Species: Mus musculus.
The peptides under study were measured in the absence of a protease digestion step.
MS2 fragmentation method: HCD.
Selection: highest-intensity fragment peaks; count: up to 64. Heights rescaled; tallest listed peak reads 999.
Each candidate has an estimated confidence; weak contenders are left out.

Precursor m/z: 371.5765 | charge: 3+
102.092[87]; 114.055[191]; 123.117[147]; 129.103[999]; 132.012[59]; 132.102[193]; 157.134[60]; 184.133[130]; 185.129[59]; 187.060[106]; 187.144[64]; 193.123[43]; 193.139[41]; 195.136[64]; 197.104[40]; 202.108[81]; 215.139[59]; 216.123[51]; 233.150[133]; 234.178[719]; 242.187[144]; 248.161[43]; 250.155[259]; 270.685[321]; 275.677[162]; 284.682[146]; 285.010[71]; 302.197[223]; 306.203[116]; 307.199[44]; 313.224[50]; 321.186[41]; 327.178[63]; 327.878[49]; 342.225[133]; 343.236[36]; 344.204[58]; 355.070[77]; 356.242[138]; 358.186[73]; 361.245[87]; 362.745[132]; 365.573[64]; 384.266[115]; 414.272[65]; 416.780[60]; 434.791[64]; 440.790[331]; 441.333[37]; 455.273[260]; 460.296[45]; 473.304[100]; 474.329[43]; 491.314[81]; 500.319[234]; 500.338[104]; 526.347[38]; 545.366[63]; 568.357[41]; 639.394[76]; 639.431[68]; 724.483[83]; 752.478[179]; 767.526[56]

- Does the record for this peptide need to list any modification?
  Yes, it bears acetylation on the N-terminus.

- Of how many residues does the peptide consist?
  10 residues in total.

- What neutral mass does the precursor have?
  First m/z − 1.00728, then × 3: 1111.708 Da.

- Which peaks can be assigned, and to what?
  {"y(1)": 132.102, "y(2)": 233.150, "y(3)": 361.245, "y(4)": 474.329, "y(5)": 545.366, "y(9)++": 500.338, "b(1)": 114.055, "b(3)": 327.178, "b(4)": 455.273, "b(5)": 568.357, "b(5)++": 284.682, "b(6)": 639.394, "b(7)": 752.478, "b(8)++": 440.790, "b(9)++": 491.314, "y(2)-H2O": 215.139, "y(3)-H2O": 343.236, "b(5)-H2O++": 275.677, "a(7)": 724.483, "precursor-H2O+++": 365.573, "internal-KLA": 313.224, "internal-GRK": 342.225, "internal-ALKT": 414.272}

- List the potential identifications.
  1) (ac)-AGRKLALKTI - 0.99

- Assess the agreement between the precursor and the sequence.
  The theoretical value, m/z 371.5765, yields a relative error of -0.1 ppm.

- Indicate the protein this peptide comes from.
  ATP synthase peripheral stalk subunit d, mitochondrial (Atp5pd, Q9DCX2), residues 2 to 11.

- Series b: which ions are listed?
  b1, b3, b4, b5, b6, b7, b8 and b9.